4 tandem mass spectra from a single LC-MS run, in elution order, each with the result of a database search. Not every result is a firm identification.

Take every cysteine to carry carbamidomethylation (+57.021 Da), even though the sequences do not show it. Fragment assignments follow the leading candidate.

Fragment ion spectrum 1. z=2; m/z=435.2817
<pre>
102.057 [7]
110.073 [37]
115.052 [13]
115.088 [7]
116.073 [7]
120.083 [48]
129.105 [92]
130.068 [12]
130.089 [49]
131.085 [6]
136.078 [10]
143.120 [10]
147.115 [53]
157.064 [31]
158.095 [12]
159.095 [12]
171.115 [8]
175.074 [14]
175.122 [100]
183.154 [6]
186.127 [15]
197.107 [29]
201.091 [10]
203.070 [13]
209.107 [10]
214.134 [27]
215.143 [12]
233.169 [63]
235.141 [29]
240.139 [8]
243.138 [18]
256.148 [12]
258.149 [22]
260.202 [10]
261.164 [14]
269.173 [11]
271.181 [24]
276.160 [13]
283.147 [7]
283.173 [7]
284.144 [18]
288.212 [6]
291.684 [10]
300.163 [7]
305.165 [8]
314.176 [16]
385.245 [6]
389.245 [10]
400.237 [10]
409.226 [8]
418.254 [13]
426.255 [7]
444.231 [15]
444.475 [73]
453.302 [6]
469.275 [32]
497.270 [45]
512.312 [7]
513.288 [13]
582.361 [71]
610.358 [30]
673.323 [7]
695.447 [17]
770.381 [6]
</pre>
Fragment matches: none
Leading candidate: unassigned

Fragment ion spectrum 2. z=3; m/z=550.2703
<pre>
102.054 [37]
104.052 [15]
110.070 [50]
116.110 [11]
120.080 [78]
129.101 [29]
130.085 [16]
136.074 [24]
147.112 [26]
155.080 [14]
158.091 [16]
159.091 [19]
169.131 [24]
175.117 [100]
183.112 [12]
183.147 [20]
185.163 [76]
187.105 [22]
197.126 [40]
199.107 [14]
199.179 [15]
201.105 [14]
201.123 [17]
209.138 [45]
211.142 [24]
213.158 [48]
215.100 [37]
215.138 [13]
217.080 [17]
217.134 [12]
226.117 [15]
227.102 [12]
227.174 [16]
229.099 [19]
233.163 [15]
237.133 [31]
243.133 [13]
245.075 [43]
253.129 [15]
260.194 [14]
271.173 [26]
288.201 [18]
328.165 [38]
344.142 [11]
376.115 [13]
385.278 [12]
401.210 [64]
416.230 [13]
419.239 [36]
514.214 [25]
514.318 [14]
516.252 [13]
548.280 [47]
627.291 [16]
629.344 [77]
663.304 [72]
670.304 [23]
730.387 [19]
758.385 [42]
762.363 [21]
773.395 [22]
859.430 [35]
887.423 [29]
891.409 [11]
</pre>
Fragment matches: 102.054 [E immonium] | 104.052 [M immonium] | 158.091 [y1-NH3] | 175.117 [y1] | 183.112 [b2-H2O] | 201.123 [b2] | 401.210 [b4] | 859.430 [b8]
Leading candidate: TVAENSEKNKM[Oxidation]EPR
Conf.: 0.20
Not ruled out: ILPSTSSSSCDNPKR, probability 0.10

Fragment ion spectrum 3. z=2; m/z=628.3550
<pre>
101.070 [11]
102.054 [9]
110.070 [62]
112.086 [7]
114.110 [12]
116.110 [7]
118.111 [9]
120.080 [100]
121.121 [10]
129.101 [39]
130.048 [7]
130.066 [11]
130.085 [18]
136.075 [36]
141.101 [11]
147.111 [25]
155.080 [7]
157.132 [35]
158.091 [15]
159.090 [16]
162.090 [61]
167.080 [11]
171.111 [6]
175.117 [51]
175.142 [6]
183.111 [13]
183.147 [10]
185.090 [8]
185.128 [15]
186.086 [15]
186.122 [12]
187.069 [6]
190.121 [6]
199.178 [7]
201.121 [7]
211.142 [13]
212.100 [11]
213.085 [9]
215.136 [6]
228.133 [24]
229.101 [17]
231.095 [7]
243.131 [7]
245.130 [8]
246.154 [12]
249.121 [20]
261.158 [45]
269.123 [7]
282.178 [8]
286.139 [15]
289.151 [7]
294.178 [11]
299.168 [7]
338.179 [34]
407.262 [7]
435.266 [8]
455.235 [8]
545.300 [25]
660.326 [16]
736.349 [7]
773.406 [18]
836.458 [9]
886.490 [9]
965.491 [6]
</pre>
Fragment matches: 101.070 [Q immonium] | 102.054 [E immonium] | 112.086 [R-NH3 immonium] | 157.132 [a2] | 158.091 [y1-NH3] | 175.117 [y1] | 185.128 [b2] | 246.154 [y2] | 545.300 [y5] | 660.326 [y6] | 773.406 [y7] | 886.490 [y8]
Leading candidate: ALGQLLDGLEAR
Conf.: 0.90
Modified residues: none
Bond coverage: 7 of 11

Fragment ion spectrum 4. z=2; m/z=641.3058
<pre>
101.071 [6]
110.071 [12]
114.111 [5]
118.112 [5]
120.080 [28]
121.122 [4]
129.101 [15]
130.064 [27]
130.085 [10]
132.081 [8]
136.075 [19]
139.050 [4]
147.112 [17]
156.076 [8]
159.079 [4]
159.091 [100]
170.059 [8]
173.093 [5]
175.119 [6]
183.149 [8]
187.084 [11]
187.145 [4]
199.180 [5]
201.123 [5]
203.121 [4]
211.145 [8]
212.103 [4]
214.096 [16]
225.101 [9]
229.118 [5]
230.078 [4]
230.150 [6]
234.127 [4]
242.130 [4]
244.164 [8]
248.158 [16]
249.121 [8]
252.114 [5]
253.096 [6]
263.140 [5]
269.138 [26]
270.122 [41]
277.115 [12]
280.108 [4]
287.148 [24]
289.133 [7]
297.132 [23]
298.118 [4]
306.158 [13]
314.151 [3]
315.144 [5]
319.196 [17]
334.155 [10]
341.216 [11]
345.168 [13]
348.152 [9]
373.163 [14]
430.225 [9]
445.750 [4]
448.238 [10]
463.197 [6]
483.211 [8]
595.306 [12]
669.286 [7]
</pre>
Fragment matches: 101.071 [a1] | 120.080 [F immonium] | 129.101 [y1-H2O] | 130.085 [y1-NH3] | 147.112 [y1] | 159.091 [W immonium] | 173.093 [int. AT] | 230.150 [y2-H2O] | 248.158 [y2] | 249.121 [int. FE-CO] | 277.115 [int. FE] | 287.148 [a2] | 297.132 [b2-H2O] | 298.118 [b2-NH3] | 306.158 [int. WF-CO] | 315.144 [b2] | 319.196 [y3] | 334.155 [int. WF] | 345.168 [int. WW-CO] | 348.152 [int. FEA] | 373.163 [int. WW] | 430.225 [y4-H2O] | 448.238 [y4] | 463.197 [int. WFE] | 483.211 [b3-H2O] | 595.306 [y5] | 669.286 [b4-H2O]
Leading candidate: QWWWFEATK
Conf.: 0.95
Modified residues: none
Bond coverage: 6 of 8

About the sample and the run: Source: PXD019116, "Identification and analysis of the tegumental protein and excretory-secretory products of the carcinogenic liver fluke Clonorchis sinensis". Organisms in this study: Rattus norvegicus and Clonorchis sinensis. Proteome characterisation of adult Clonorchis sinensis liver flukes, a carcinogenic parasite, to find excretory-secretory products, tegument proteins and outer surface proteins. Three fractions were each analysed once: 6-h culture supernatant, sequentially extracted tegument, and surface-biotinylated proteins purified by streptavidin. Conditions of this sample: time: adult stage. Protein digestion was performed with trypsin. Tandem mass spectra were obtained on LTQ Orbitrap Elite.